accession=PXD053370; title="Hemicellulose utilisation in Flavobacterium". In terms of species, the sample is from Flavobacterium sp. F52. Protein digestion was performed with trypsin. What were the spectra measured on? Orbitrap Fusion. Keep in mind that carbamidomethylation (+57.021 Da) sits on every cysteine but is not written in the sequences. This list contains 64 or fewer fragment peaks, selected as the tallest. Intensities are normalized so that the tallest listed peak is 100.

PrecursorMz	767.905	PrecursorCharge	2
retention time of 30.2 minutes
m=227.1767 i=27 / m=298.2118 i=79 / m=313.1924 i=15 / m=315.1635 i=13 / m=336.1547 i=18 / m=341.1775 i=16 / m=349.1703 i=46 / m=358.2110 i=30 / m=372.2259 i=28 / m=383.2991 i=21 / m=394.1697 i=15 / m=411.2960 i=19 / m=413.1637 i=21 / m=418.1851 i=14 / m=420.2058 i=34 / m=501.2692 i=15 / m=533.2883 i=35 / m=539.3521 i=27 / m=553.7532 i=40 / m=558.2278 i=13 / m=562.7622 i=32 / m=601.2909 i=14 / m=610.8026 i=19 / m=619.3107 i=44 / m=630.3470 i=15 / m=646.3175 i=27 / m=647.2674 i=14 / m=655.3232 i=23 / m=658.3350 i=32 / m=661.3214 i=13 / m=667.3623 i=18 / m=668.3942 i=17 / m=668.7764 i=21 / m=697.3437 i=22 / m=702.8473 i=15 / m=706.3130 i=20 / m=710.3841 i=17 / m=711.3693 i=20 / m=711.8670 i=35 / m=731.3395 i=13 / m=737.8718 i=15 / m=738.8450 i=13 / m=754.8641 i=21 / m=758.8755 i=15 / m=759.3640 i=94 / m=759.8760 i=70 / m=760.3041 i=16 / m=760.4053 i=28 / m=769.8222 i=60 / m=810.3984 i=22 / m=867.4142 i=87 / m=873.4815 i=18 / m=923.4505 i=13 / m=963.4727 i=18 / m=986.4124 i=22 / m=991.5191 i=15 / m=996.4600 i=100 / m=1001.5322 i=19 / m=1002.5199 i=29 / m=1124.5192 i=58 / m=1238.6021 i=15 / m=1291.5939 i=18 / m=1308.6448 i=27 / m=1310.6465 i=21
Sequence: IIALQEGNYIADSK 99%
Modifications: none; Theoretical neutral mass: 1533.8039 Da; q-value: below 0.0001; Observed mass: 1533.795 Da; Order not fixed by the main ion series: N8-Y9, D12-K14
Assignments:
m=227.1767 i=27 [b2] / m=298.2118 i=79 [b3] / m=313.1924 i=15 [unassigned] / m=315.1635 i=13 [unassigned] / m=336.1547 i=18 [unassigned] / m=341.1775 i=16 [unassigned] / m=349.1703 i=46 [y3] / m=358.2110 i=30 [unassigned] / m=372.2259 i=28 [unassigned] / m=383.2991 i=21 [a4] / m=394.1697 i=15 [unassigned] / m=411.2960 i=19 [b4] / m=413.1637 i=21 [unassigned] / m=418.1851 i=14 [unassigned] / m=420.2058 i=34 [y4] / m=501.2692 i=15 [unassigned] / m=533.2883 i=35 [y5] / m=539.3521 i=27 [b5] / m=553.7532 i=40 [y10-H2O++] / m=558.2278 i=13 [unassigned] / m=562.7622 i=32 [y10++] / m=601.2909 i=14 [unassigned] / m=610.8026 i=19 [unassigned] / m=619.3107 i=44 [y11++] / m=630.3470 i=15 [unassigned] / m=646.3175 i=27 [y12-NH3++] / m=647.2674 i=14 [unassigned] / m=655.3232 i=23 [unassigned] / m=658.3350 i=32 [unassigned] / m=661.3214 i=13 [unassigned] / m=667.3623 i=18 [unassigned] / m=668.3942 i=17 [b6] / m=668.7764 i=21 [unassigned] / m=697.3437 i=22 [unassigned] / m=702.8473 i=15 [y13-NH3++] / m=706.3130 i=20 [unassigned] / m=710.3841 i=17 [unassigned] / m=711.3693 i=20 [y13++] / m=711.8670 i=35 [y13++ M+1] / m=731.3395 i=13 [unassigned] / m=737.8718 i=15 [unassigned] / m=738.8450 i=13 [unassigned] / m=754.8641 i=21 [unassigned] / m=758.8755 i=15 [unassigned] / m=759.3640 i=94 [unassigned] / m=759.8760 i=70 [unassigned] / m=760.3041 i=16 [unassigned] / m=760.4053 i=28 [unassigned] / m=769.8222 i=60 [unassigned] / m=810.3984 i=22 [y7] / m=867.4142 i=87 [y8] / m=873.4815 i=18 [unassigned] / m=923.4505 i=13 [unassigned] / m=963.4727 i=18 [unassigned] / m=986.4124 i=22 [unassigned] / m=991.5191 i=15 [unassigned] / m=996.4600 i=100 [y9] / m=1001.5322 i=19 [unassigned] / m=1002.5199 i=29 [b9] / m=1124.5192 i=58 [y10] / m=1238.6021 i=15 [unassigned] / m=1291.5939 i=18 [y12-NH3] / m=1308.6448 i=27 [y12] / m=1310.6465 i=21 [unassigned]